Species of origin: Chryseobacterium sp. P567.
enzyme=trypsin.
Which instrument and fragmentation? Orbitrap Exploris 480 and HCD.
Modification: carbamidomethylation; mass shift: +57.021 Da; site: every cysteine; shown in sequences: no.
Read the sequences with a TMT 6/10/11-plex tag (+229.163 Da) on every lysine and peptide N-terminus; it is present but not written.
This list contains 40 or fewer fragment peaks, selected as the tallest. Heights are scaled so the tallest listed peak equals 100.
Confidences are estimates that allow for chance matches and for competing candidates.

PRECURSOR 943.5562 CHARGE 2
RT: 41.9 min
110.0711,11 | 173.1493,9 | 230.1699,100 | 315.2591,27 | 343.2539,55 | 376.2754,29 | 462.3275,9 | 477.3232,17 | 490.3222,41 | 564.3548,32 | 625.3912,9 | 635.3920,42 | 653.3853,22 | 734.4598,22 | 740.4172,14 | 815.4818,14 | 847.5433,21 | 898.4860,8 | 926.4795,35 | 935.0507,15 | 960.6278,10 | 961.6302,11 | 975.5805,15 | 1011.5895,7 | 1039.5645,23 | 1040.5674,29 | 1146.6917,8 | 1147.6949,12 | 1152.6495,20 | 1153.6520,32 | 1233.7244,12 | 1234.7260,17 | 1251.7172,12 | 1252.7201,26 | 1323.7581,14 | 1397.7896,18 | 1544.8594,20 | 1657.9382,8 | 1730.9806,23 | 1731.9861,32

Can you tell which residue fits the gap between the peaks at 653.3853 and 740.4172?
The difference is 87.0319, which corresponds to serine (S), residue mass 87.0320.

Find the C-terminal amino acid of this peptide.
The residue is lysine (K).

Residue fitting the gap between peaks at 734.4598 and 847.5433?
Gap: 113.0835 | Match: leucine or isoleucine (L/I) | Residue mass: 113.0841

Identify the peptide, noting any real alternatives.
LFYSGEILVASTK
Estimated confidence: 0.99
Close rivals: none in contention

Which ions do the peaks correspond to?
cleaved tag at 230.1699, a1 at 315.2591, b1 at 343.2539, y1 at 376.2754, a2 at 462.3275, y2 at 477.3232, b2 at 490.3222, y3 at 564.3548, a3 at 625.3912, y4 at 635.3920, b3 at 653.3853, y5 at 734.4598, b4 at 740.4172, y6 at 847.5433, a6 at 898.4860, b6 at 926.4795, y7 at 960.6278, y7 13C at 961.6302, b7 at 1039.5645, b7 13C at 1040.5674, y9 at 1146.6917, b8 at 1152.6495, y10 at 1233.7244, y10 13C at 1234.7260, b9 at 1251.7172